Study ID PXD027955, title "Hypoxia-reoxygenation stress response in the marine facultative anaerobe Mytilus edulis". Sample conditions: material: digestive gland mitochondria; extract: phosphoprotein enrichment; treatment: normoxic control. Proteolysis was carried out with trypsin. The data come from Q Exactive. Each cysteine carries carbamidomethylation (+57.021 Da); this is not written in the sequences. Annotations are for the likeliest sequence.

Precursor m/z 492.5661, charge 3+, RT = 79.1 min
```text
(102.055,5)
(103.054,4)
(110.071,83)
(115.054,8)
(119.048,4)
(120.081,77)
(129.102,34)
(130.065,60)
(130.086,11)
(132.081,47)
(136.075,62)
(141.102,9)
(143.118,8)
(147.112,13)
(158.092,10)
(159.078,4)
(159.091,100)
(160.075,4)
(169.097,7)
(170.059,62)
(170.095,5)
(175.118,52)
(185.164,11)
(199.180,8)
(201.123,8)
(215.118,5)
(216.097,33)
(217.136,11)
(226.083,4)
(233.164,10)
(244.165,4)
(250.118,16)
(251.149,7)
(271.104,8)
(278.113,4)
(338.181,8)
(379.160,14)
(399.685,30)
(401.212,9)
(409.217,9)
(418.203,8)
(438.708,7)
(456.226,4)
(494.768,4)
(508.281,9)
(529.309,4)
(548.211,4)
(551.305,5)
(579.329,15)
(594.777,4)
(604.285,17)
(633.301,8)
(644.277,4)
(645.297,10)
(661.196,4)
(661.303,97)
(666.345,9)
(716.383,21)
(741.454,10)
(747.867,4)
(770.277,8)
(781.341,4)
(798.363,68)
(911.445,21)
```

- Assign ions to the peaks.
  175.118 is y1 +R | 418.203 is y3 +QD | 604.285 is y4 +W | 661.303 is y5 +G | 798.363 is y6 +H | 399.685 is y6++ | 911.445 is y7 +L | 456.226 is y7++ | 594.777 is y9++ +NY | 645.297 is y10++ +T | 158.092 is y1-NH3 | 644.277 is y5-NH3 | 781.341 is y6-NH3 | 548.211 is b4-NH3 | 216.097 is TN internal | 250.118 is NY-CO internal | 251.149 is LH internal | 278.113 is NY internal | 379.160 is TNY internal | 110.071 is immonium H | 136.075 is immonium Y | 159.091 is immonium W

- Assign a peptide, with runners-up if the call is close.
  * WTNYLHGWQDR [99%]

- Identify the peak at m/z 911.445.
  The peak at m/z 911.445 belongs to y7, i.e. the last 7 residues (LHGWQDR), charge 1+.

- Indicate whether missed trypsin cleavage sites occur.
  Zero missed sites.